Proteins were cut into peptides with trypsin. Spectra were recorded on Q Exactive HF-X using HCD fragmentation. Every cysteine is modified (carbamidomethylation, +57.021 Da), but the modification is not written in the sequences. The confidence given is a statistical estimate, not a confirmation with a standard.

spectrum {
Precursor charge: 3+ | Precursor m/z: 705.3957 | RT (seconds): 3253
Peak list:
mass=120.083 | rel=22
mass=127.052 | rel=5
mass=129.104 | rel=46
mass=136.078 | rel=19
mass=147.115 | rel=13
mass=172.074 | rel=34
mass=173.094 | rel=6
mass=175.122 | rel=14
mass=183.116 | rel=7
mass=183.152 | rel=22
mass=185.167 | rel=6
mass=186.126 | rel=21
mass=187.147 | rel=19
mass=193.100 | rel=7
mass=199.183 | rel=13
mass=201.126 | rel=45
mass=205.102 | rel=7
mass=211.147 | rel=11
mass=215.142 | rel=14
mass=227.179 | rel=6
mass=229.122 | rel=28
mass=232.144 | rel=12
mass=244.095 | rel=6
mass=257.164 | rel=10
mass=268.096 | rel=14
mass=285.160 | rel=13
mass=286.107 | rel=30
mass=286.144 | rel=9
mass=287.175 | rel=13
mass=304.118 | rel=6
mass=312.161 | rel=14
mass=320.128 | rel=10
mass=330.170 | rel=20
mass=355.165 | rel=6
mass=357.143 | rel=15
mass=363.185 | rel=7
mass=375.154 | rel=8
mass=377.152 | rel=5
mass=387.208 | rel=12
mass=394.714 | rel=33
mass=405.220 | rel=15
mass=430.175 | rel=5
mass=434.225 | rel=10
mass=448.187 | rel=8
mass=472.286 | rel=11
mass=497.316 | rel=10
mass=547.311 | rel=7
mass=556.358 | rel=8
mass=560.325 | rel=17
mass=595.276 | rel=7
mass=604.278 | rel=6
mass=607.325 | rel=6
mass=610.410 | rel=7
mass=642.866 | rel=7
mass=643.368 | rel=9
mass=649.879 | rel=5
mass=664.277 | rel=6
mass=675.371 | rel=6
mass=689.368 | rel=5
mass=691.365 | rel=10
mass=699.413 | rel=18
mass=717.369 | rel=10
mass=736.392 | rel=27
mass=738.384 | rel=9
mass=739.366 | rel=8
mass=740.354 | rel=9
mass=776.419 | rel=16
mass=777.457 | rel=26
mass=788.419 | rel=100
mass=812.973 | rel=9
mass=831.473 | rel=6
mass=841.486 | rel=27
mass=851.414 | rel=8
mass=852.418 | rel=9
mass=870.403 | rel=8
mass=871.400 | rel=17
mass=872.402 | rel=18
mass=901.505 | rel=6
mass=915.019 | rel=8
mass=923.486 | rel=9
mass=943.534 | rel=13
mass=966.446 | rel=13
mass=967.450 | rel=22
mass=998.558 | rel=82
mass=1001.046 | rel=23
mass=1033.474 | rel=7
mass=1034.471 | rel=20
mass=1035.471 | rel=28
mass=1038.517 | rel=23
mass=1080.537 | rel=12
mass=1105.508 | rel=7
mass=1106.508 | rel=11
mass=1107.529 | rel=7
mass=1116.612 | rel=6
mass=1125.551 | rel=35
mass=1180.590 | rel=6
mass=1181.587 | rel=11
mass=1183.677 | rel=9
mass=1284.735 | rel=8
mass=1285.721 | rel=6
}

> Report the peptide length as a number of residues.
22 residues long.

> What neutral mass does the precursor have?
Subtract 1.00728 from the m/z and multiply the result by 3: 2113.165 Da.

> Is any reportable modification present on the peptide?
Yes, record deamidation on N2.

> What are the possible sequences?
LN(+0.98)GFGAGVLTGKPIPMGGSLAR
How sure: 0.99

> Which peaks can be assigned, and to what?
175.122 (y1), 560.325 (y6), 691.365 (y7), 788.419 (y8), 394.714 (y8^2+), 901.505 (y9), 998.558 (y10), 1183.677 (y12), 1284.735 (y13), 642.866 (y13^2+), 699.413 (y14^2+), 777.457 (y16^2+), 812.973 (y17^2+), 841.486 (y18^2+), 915.019 (y19^2+), 943.534 (y20^2+), 1001.046 (y21^2+), 229.122 (b2), 286.144 (b3), 717.369 (b8), 1116.612 (b12), 201.126 (a2), 689.368 (a8), 285.160 (int. GAGV), 287.175 (int. TGK), 320.128 (int. N(+0.98)GF), 377.152 (int. N(+0.98)GFG), 120.083 (imm. F), 643.368 (y13^2+ isotope)